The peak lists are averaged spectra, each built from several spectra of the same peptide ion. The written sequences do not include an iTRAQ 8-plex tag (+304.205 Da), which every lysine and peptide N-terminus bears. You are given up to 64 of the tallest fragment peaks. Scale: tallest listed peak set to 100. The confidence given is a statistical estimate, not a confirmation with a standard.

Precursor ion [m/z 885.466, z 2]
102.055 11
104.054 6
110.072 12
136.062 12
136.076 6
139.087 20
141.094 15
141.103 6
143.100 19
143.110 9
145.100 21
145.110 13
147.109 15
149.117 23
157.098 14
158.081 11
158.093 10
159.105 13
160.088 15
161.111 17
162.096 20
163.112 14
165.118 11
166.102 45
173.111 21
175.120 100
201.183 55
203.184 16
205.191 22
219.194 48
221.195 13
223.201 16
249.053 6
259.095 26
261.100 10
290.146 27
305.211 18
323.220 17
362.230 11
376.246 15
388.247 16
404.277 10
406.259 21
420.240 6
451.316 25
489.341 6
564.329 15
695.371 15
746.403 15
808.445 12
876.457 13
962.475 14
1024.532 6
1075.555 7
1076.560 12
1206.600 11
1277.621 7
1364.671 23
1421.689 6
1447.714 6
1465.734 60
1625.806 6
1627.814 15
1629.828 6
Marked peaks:
- y1, 175.120
- y2, 290.146
- y12, 1364.671
- b1, 406.259
- intact tag, 305.211
- b3, 564.329
- b4, 695.371
- y6, 746.403
- y8, 962.475
- prec-H2O++, 876.457
- b5, 808.445
- Imm-E, 102.055
- y10, 1206.600
- y1-NH3, 158.093
- y9, 1075.555
- y11, 1277.621
- Imm-M, 104.054
- b7, 1024.532
Top hit: TSAMLSEIITEDR [confident, 99%]
Modifications: only the fixed ones
Formula: C67[13C]7H128N19[15N]O27S
Explained intensity: 30%
Bonds covered: 8 of 12
Source protein: Glutathione-regulated potassium-efflux system protein KefC (kefC, P03819)

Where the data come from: The sample analysed here came from Escherichia coli. These are HCD spectra.